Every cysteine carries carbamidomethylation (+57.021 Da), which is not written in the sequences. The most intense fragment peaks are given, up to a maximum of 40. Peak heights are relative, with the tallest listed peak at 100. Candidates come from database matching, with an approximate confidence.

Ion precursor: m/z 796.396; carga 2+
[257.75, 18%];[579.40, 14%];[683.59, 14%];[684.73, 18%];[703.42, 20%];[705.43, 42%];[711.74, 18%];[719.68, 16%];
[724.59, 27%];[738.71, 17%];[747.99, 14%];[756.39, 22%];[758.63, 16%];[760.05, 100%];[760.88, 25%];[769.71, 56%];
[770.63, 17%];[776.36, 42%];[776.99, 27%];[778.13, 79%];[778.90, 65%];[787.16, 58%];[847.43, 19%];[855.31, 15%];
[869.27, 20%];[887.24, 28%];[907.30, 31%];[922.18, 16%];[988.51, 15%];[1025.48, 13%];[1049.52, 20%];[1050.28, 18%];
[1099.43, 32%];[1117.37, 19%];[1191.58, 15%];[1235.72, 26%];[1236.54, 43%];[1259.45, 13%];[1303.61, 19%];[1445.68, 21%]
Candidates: {"DAAVSVDSAATETVQK": "99%"}
Modifications: none
Formula: C65H110N18O28
Bonds covered: 9 of 15
Precursor neutral mass: 1590.777 Da
Peak annotations:
| m/z | ion |
|---|---|
| 787.16 | precursor-H2O 2+ |
| 705.43 | y6 |
| 776.36 | y7 |
| 1099.43 | b12-H2O |
| 887.24 | b10 |
| 1235.72 | y12 |
| 1445.68 | b15 |
| 1049.52 | y10 |
| 869.27 | b10-H2O |
| 703.42 | y14 2+ |
| 847.43 | y8 |
| 1117.37 | b12 |
| 988.51 | b11 |

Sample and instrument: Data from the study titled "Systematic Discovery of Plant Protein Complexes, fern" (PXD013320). This one is from Ceratopteris richardii. Conditions of this sample: run type: fraction series; material: frond extract; extract: native extract, size exclusion chromatography. For digestion, trypsin was used. MS used: Orbitrap Fusion. Fragment tolerance: 0.5 m/z.